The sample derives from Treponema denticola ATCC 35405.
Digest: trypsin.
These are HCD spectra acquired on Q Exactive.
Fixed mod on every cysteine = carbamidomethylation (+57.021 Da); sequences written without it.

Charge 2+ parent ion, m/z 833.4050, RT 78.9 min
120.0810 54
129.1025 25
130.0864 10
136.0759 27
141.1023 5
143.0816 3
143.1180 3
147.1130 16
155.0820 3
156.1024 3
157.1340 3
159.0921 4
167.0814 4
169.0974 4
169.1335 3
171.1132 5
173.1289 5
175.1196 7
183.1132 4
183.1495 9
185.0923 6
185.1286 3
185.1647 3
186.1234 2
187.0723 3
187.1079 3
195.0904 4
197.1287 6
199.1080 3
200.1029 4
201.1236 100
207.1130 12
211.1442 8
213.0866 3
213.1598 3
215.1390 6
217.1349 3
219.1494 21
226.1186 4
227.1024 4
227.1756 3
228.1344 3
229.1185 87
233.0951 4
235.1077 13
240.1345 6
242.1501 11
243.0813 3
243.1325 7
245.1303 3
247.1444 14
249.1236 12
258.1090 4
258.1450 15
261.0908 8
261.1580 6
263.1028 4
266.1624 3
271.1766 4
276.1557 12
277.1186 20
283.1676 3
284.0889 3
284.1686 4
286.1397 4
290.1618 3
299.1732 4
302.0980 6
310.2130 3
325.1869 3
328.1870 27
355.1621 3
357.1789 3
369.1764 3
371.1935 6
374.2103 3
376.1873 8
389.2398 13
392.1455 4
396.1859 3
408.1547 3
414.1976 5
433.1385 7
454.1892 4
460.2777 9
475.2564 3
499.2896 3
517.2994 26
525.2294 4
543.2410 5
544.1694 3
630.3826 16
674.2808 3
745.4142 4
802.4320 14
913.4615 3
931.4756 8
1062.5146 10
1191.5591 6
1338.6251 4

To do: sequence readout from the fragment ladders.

The uncharged mass of the precursor at m/z 833.4050 (2+) is 1664.795 Da.

Beginning at water plus a proton (19.018), read the y ions from the C-terminus:
y1 147.1130: +128.0952 = K
y2 276.1557: +129.0427 = E
y3 389.2398: +113.0841 = L/I
y4 460.2777: +71.0379 = A
y5 517.2994: +57.0217 = G
y6 630.3826: +113.0832 = L/I
y7 745.4142: +115.0316 = D
y8 802.4320: +57.0178 = G
y9 931.4756: +129.0436 = E
y10 1062.5146: +131.0390 = M
y11 1191.5591: +129.0445 = E
y12 1338.6251: +147.0660 = F
From the end of the y ladder to the whole peptide (MH+): 327.18 = an open gap

We read the b series from the N-terminus, starting from a proton (1.007):
b2 229.1185: +228.1112 = a mass that would fit D + L/I, or E + V, or M + P
b3 328.1870: +99.0685 = V
b4 475.2564: +147.0694 = F

Together the steps give (228.1112 Da)VFEMEGDLGALEK, with each open stretch written as its mass. Mass does not tell L from I, so L stands for either.

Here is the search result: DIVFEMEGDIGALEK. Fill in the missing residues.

228.1112 = DI (calculated 228.111)
Its calculated mass is 1664.797 Da, and the precursor gives 1664.795.

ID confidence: 99%
Interpreted peaks:
  120.0810 imm F
  129.1025 y1-H2O
  130.0864 y1-NH3
  143.1180 int IG-CO
  147.1130 y1
  157.1340 int AL-CO
  171.1132 int IG
  185.1286 int AL
  185.1647 int IV-CO
  187.0723 int EG
  201.1236 a2
  213.1598 int IV
  215.1390 int LE-CO
  219.1494 int VF-CO
  229.1185 b2
  233.0951 int EM-CO
  242.1501 int IGA
  243.0813 int EM-H2O
  243.1325 int LE
  247.1444 int VF
  249.1236 int FE-CO
  258.1450 y2-H2O
  261.0908 int EM
  276.1557 y2
  277.1186 int FE
  284.0889 int EGD-H2O
  286.1397 int GDI
  302.0980 int EGD
  328.1870 b3
  357.1789 int DIGA
  371.1935 int GALE
  376.1873 int VFE
  389.2398 y3
  433.1385 int MEGD
  460.2777 y4
  475.2564 b4
  499.2896 y5-H2O
  517.2994 y5
  630.3826 y6
  745.4142 y7
  802.4320 y8
  913.4615 y9-H2O
  931.4756 y9
  1062.5146 y10
  1191.5591 y11
  1338.6251 y12